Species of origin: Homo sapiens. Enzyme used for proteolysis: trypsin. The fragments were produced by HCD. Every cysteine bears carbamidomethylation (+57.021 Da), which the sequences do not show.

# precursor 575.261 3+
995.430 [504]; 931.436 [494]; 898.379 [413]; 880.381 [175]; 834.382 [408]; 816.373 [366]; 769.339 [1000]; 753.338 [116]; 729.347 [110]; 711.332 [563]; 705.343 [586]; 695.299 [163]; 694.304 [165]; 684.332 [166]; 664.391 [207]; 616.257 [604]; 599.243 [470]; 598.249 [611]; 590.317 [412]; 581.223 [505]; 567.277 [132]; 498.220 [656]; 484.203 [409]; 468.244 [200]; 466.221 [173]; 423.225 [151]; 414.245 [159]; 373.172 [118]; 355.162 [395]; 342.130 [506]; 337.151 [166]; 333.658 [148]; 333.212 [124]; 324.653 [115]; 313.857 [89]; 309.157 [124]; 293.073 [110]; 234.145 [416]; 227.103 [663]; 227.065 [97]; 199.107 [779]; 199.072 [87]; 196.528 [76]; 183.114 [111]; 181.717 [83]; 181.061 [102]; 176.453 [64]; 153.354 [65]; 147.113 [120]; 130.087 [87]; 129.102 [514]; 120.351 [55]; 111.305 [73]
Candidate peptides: {"EDKENIPEDSSM[Oxidation]VSK": "99%"}
Protein: Serine/threonine-protein kinase 17B (STK17B, O94768) | Position in protein: 338-352 | Species: Homo sapiens | Residues whose order the peaks leave open: E1-K3, E4-N5, D9-S10, S11-M12
Peak labels: 129.102: y1-H2O; 130.087: y1-NH3; 147.113: y1; 199.107: int(PE-CO); 227.065: b2-H2O; 227.103: int(PE); 234.145: y2; 333.212: y3; 342.130: int(PED); 355.162: b3-H2O; 373.172: b3; 466.221: y9-CH4SO^2; 484.203: b4-H2O; 498.220: y9^2; 567.277: y5; 590.317: y6-CH4SO; 598.249: b5-H2O; 616.257: b5; 705.343: y7-CH4SO; 711.332: b6-H2O; 729.347: b6; 769.339: y7; 834.382: y8-CH4SO; 898.379: y8; 931.436: y9-CH4SO; 995.430: y9